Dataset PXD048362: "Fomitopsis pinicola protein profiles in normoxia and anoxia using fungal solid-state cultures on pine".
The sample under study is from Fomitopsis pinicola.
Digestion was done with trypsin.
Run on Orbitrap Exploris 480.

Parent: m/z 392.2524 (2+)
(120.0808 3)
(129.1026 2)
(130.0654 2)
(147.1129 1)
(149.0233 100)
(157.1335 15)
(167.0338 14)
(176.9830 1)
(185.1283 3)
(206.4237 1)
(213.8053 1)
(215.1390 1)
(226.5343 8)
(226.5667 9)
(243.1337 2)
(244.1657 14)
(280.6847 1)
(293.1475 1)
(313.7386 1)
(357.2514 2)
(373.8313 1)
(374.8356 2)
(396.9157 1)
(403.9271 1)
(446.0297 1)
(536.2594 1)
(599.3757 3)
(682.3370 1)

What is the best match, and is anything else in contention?
ALELIPK
How sure: 90%
Other possibilities: nothing close

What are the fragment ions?
y1 +K = 147.1129 | y2 +P = 244.1657 | y3 +I = 357.2514 | y5 +EL = 599.3757 | b2 +AL = 185.1283 | y1-H2O = 129.1026 | a2 = 157.1335